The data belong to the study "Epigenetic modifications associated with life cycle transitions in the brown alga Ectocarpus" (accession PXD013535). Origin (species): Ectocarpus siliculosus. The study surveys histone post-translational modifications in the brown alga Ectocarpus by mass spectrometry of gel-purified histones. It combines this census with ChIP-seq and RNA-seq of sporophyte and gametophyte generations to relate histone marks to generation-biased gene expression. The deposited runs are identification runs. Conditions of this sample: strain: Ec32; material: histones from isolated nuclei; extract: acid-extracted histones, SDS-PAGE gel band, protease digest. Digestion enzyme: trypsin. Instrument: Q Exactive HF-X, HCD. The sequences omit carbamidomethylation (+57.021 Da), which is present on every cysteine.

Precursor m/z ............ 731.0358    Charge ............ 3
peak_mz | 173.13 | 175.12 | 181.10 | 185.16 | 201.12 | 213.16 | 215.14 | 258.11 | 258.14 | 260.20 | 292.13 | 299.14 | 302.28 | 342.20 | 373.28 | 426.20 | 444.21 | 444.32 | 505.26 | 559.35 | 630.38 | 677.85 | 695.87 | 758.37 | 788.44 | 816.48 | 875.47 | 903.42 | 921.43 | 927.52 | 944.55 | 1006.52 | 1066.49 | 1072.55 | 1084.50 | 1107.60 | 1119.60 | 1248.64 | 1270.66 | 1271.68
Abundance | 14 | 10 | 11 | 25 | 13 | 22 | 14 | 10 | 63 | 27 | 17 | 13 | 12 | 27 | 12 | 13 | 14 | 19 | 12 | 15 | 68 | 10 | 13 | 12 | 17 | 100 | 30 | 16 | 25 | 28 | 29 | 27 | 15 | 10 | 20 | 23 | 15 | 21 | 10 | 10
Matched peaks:
260.20 → y2 +LK
373.28 → y3 +I
444.32 → y4 +A
559.35 → y5 +D
630.38 → y6 +A
816.48 → y8 +SV
944.55 → y9 +Q
1107.60 → y10 +Y
1270.66 → y11 +Y
258.14 → b3 +SGL
758.37 → b9
921.43 → b10 +Y
1084.50 → b11 +Y
927.52 → y9-NH3
903.42 → b10-H2O
1066.49 → b11-H2O
215.14 → internal LT
258.11 → internal ADA
292.13 → internal YQ
Hits:
* SGLLTDGGGYYYQSVADAILK (very high)
Modified residues: none; Monoisotopic mass: 2190.0845 Da; Share of listed intensity explained: 61%; Bond coverage: 11 of 20; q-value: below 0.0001; Organism: Ectocarpus siliculosus; Neutral mass: 2190.086 Da; Order taken from the database: S1-L3, L4-G9, S14-V15, L20-K21